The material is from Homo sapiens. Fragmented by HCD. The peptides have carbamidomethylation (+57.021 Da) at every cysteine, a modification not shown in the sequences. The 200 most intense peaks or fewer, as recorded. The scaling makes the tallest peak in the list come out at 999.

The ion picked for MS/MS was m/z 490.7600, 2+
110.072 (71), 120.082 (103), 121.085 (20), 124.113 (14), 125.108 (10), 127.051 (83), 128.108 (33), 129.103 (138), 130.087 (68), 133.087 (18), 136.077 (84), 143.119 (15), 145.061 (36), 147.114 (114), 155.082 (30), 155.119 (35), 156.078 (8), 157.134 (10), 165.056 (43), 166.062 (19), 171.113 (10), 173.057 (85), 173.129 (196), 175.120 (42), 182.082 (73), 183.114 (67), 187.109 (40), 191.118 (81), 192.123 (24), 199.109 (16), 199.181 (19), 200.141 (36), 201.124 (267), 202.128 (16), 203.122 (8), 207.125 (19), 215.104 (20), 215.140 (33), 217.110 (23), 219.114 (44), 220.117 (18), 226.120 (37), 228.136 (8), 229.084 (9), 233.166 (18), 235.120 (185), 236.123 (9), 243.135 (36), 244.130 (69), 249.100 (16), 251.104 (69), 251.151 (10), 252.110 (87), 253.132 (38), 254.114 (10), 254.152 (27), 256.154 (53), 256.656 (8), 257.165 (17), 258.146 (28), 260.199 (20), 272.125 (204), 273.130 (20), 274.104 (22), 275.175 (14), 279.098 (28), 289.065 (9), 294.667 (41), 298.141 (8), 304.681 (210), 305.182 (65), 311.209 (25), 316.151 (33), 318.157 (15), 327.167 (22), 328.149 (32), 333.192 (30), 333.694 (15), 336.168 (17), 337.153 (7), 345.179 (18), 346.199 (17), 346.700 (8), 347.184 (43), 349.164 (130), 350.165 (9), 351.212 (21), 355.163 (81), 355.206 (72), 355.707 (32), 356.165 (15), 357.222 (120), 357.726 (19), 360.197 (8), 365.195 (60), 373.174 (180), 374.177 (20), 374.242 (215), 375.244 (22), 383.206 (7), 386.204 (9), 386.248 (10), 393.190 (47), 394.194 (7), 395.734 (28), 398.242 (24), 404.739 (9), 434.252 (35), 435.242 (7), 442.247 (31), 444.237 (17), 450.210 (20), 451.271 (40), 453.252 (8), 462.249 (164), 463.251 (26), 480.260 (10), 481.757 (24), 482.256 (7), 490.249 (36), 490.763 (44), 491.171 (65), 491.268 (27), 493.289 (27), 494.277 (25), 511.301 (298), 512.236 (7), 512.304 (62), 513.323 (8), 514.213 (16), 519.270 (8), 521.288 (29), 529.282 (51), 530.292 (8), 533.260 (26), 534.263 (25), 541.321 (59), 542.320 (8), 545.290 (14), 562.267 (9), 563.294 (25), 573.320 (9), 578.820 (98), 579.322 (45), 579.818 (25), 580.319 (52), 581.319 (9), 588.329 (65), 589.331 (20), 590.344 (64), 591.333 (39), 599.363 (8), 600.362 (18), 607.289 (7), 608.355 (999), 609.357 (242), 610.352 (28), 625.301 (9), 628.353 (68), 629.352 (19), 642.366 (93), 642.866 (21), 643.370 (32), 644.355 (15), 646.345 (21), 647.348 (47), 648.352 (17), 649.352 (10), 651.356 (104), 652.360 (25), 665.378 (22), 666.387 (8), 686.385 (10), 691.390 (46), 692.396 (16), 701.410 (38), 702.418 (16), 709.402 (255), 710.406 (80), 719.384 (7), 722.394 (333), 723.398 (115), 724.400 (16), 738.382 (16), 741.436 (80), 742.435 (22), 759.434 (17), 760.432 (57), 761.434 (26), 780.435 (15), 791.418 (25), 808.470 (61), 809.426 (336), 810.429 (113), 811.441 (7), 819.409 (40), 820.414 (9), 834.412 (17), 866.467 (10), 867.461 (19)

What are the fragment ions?
147.114 y1 +K, 260.199 y2 +I, 374.242 y3 +N, 511.301 y4 +H, 256.154 y4^2, 608.355 y5 +P, 304.681 y5^2, 709.402 y6 +T, 355.206 y6^2, 808.470 y7 +V, 404.739 y7^2, 462.249 y8^2 +D, 173.057 b2 +GD, 272.125 b3 +V, 373.174 b4 +T, 607.289 b6 +PH, 834.412 b8 +NI, 129.103 y1-H2O, 130.087 y1-NH3, 493.289 y4-H2O, 494.277 y4-NH3, 591.333 y5-NH3, 691.390 y6-H2O, 346.199 y6-H2O^2, 395.734 y7-H2O^2, 453.252 y8-H2O^2, 254.114 b3-H2O, 355.163 b4-H2O, 145.061 a2, 244.130 a3, 345.179 a4, 481.757 precursor-H2O^2, 490.763 precursor^2, 171.113 internal TP-CO, 173.129 internal VT-CO, 183.114 internal VT-H2O, 187.109 internal DV-CO, 199.109 internal TP, 200.141 internal NI-CO, 201.124 internal VT, 207.125 internal PH-CO, 215.104 internal DV, 228.136 internal NI, 235.120 internal PH, 252.110 internal HN, 298.141 internal DVT-H2O, 316.151 internal DVT, 318.157 internal TPH-H2O, 336.168 internal TPH, 349.164 internal PHN, 365.195 internal HNI, 450.210 internal TPHN, 110.072 imm. H, 202.128 internal VT isotope, 236.123 internal PH isotope, 256.656 y4^2 isotope, 273.130 b3 isotope, 305.182 y5^2 isotope, 346.700 y6-H2O^2 isotope, 350.165 internal PHN isotope, 355.707 y6^2 isotope, 356.165 b4-H2O isotope, 374.177 b4 isotope, 375.244 y3 isotope, 482.256 precursor-H2O^2 isotope, 491.268 precursor^2 isotope, 512.304 y4 isotope, 609.357 y5 isotope, 692.396 y6-H2O isotope, 710.406 y6 isotope

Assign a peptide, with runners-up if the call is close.
GDVTPHNIK (highly likely)

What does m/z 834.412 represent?
Ion b8 is the peak at m/z 834.412: the first 8 residues (GDVTPHNI), charge 1+.